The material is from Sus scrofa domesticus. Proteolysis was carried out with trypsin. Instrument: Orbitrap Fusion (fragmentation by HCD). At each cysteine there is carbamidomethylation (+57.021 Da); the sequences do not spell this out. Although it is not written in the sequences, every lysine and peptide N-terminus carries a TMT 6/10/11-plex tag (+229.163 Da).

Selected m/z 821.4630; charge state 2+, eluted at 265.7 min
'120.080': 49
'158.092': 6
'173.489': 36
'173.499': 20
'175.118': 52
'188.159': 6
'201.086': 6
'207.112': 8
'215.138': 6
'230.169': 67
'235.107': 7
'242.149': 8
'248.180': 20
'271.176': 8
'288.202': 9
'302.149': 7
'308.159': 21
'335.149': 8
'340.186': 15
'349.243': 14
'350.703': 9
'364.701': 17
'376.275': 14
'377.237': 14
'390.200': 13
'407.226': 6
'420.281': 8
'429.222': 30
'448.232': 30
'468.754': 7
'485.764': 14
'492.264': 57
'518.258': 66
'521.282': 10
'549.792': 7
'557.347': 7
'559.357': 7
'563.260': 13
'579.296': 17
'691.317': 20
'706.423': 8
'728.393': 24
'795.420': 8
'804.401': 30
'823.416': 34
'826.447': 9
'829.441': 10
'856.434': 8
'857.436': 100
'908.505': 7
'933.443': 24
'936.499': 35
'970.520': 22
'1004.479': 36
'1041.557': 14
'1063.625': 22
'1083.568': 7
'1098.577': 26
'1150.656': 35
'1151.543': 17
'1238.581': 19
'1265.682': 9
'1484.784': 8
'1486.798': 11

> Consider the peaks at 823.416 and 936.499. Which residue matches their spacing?
Difference 113.083, in line with leucine or isoleucine (L/I) (residue mass 113.084).

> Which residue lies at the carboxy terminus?
Arginine, written R.

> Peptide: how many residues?
12 residues.

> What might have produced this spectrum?
#1 FDSPFLFATVLR (prob. 99%)

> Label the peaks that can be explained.
- y1, 175.118
- y2, 288.202
- y5, 559.357
- y6, 706.423
- y9, 1063.625
- y10, 1150.656
- y11, 1265.682
- b1, 377.237
- b2, 492.264
- b3, 579.296
- b5, 823.416
- b6, 936.499
- b7, 1083.568
- y1-NH3, 158.092
- y2-NH3, 271.176
- a1, 349.243
- a5, 795.420
- a6, 908.505
- immonium F, 120.080
- tag ion, 230.169

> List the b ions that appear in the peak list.
b1, b2, b3, b5, b6 and b7.